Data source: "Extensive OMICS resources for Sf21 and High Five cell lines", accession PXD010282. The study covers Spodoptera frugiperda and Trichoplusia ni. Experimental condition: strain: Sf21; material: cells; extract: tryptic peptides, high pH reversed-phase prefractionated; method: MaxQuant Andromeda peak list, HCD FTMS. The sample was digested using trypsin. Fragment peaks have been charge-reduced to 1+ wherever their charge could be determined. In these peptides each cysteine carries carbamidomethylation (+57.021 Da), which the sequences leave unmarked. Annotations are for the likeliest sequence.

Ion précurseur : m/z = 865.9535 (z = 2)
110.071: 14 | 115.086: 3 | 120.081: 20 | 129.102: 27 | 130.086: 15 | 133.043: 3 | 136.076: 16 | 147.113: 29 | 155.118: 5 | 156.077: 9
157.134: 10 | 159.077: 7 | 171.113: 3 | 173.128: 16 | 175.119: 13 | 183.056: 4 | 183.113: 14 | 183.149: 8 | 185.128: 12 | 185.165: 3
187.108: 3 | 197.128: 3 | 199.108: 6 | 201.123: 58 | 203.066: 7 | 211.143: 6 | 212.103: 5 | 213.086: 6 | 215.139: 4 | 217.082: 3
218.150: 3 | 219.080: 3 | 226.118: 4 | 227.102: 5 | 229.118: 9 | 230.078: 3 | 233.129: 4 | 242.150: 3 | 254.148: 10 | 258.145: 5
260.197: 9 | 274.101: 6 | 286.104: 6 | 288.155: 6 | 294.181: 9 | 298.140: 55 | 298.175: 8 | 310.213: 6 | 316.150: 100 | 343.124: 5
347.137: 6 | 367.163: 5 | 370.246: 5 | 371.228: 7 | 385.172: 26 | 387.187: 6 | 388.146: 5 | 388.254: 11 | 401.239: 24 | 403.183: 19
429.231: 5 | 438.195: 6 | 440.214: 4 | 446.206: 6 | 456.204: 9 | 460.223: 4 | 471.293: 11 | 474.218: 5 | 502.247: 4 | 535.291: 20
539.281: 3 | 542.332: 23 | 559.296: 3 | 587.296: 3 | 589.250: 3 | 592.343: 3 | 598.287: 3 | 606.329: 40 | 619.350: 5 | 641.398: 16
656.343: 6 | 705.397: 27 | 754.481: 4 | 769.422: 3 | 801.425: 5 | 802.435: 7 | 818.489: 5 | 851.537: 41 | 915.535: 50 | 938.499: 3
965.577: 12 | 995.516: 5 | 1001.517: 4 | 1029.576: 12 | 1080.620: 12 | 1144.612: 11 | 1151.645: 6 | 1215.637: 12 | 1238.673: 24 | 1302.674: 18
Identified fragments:
y1-H2O	129.10
y1-NH3	130.09
y1	147.11
int(SA)	159.08
int(VA)	171.11
a2	173.13
b2-H2O	183.11
int(PI-CO)	183.15
b2	201.12
int(SD)	203.07
int(PI)	211.14
int(NP)	212.10
int(AM(+15.99))	219.08
int(DI)	229.12
int(DN)	230.08
int(QI)	242.15
y2	260.20
int(SAD)	274.10
a3	288.16
b3-H2O	298.14
int(PIV)	310.21
b3	316.15
int(AM(+15.99)Q)	347.14
y3-H2O	370.25
y3-NH3	371.23
int(DISA)	387.19
int(SADN)	388.15
y3	388.25
a4	401.24
int(SDIS)	403.18
b4	429.23
int(DNPI)	440.21
int(VAM(+15.99)Q)	446.21
int(AM(+15.99)QI)	460.22
y4-CH4SO	471.29
y4	535.29
y5-CH4SO	542.33
y5	606.33
y6-CH4SO	641.40
int(PIVAM(+15.99)Q)	656.34
y6	705.40
y7-CH4SO	754.48
y8-CH4SO	851.54
y8	915.54
y9-CH4SO	965.58
y9	1029.58
y10	1144.61
y11-CH4SO	1151.65
y11	1215.64
y12-CH4SO	1238.67
y12	1302.67
Rank 1: ISDISADNPIVAM(+15.99)QIK - very strong
Modifications: oxidation on M13
Calculated monoisotopic mass: 1729.8920 Da
Precursor error: +0.2 ppm
Backbone bonds with an ion: 13 of 15
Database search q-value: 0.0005
Neutral mass: 1729.892 Da
Order taken from the database: I1-S2, P9-I10